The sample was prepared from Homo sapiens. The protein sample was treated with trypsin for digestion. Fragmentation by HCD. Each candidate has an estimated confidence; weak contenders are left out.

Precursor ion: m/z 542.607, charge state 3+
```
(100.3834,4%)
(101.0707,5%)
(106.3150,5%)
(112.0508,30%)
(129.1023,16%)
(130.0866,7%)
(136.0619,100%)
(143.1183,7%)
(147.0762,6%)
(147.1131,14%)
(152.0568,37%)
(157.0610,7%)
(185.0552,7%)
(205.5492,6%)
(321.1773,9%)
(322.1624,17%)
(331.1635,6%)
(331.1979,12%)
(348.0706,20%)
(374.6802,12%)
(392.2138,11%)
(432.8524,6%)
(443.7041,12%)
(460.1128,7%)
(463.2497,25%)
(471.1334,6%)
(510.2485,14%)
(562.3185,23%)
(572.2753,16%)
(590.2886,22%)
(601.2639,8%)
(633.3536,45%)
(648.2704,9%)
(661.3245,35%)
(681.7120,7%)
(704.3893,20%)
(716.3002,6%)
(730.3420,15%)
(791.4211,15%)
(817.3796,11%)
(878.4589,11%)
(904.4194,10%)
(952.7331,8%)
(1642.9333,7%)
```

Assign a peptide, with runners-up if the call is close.
#1 RTSTGSASSSAAVAASSK [0.99]

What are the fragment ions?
[(129.10, "y1-H2O"), (130.09, "y1-NH3"), (147.11, "y1"), (321.18, "y3"), (322.16, "b7-H2O^2"), (331.16, "b7^2"), (374.68, "b8^2"), (392.21, "y4"), (463.25, "y5"), (510.25, "y12-NH3^2"), (562.32, "y6"), (572.28, "b6-H2O"), (590.29, "b6"), (633.35, "y7"), (661.32, "b7"), (704.39, "y8"), (730.34, "b8-H2O"), (791.42, "y9"), (817.38, "b9-H2O"), (878.46, "y10"), (904.42, "b10-H2O")]

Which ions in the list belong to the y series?
y1, y3, y4, y5, y6, y7, y8, y9 and y10.

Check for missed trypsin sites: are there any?
missed=1; after R1.